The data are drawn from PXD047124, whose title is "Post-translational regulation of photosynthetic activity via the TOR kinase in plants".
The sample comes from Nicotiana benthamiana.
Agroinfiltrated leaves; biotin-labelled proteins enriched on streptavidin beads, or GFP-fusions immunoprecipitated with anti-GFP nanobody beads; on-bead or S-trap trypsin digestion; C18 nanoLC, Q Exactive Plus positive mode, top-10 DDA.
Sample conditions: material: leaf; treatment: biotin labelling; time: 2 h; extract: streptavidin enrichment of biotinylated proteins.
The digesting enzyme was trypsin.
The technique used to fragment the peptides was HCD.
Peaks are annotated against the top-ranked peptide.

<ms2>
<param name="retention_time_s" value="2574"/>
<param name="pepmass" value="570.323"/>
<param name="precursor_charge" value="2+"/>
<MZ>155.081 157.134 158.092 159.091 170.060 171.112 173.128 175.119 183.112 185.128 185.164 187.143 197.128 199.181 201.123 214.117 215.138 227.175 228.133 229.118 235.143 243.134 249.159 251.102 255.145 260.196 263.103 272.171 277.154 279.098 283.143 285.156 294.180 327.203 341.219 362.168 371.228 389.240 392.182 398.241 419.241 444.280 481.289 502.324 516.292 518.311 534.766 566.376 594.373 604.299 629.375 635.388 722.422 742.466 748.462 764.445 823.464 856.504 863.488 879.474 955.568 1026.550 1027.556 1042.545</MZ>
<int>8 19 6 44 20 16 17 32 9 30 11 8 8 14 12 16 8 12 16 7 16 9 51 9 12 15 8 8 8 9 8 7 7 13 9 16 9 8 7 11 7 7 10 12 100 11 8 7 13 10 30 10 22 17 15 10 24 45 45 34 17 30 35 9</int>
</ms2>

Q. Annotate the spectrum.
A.
- y2, 260.196
- y3, 389.240
- y4, 502.324
- y6, 748.462
- y7, 863.488
- y8, 1026.550
- b2, 277.154
- b3, 392.182
- y3-H2O, 371.228
- a2, 249.159
- y8 isotope, 1027.556

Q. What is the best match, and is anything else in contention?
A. IYDFVLELK
Reliability: firm
Probable second peptide in the scan: LAVNLIPFPR (2+), giving y1 175.119, b2 185.128, y2 272.171, b4 398.241, y3 419.241, y4 516.292, y5 629.375, y6 742.466, y7 856.504, y8 955.568